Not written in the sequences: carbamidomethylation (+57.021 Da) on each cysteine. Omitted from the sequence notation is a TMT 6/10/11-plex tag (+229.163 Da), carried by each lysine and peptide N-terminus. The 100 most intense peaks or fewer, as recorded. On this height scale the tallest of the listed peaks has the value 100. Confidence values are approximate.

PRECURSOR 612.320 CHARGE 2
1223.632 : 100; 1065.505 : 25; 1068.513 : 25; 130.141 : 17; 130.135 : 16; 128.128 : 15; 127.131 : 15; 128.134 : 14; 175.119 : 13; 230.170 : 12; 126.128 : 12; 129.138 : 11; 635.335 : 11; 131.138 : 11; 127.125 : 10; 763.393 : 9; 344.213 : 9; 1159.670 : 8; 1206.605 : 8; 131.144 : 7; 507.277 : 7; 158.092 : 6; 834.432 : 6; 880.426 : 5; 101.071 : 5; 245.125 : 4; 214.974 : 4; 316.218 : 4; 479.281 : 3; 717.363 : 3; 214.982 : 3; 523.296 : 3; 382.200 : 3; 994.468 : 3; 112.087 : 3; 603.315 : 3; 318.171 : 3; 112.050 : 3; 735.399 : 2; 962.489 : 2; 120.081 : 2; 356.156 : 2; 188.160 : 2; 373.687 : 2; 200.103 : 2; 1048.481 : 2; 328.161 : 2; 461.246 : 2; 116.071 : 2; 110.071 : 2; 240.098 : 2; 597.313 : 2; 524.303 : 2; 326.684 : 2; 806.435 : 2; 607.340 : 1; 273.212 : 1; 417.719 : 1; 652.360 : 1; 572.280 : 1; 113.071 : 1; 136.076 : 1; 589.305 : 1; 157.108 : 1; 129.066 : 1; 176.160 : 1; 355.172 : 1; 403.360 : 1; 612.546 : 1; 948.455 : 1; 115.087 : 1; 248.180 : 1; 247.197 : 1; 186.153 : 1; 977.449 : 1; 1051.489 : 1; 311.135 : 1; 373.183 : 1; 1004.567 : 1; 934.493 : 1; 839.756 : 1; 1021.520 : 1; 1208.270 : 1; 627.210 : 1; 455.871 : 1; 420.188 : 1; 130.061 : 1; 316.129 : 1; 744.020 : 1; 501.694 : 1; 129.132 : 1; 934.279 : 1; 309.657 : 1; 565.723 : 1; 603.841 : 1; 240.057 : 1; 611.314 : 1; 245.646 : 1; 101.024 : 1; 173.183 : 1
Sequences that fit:
1) NYQQAQSR: near certain
Protein's organism: Homo sapiens | Observed mass: 1222.625 Da
Identified fragments: 175.12 y1 +R, 461.25 y4 +AQS, 589.31 y5 +Q, 717.36 y6 +Q, 880.43 y7 +Y, 344.21 b1 +N, 507.28 b2 +Y, 635.34 b3 +Q, 763.39 b4 +Q, 834.43 b5 +A, 962.49 b6 +Q, 157.11 y1-H2O, 158.09 y1-NH3, 245.13 y2-NH3, 373.18 y3-NH3, 572.28 y5-NH3, 316.22 a1, 479.28 a2, 607.34 a3, 735.40 a4, 806.44 a5, 934.49 a6, 603.32 precursor-H2O(2+), 1223.63 precursor, 328.16 internal-QQA, 420.19 internal-YQQ, 101.07 immonium Q, 112.09 immonium R-NH3, 136.08 immonium Y, 230.17 whole tag, 126.13 reporter, 127.13 reporter, 127.13 reporter, 128.13 reporter, 128.13 reporter, 129.13 reporter, 129.14 reporter, 130.14 reporter, 130.14 reporter, 131.14 reporter, 131.14 reporter

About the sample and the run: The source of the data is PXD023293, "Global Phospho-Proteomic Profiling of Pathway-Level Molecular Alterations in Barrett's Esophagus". Organism of origin: Homo sapiens. Protein digestion was performed with trypsin. Instrument: Q Exactive HF-X. The software merged each recognised isotope cluster into one peak at charge 1.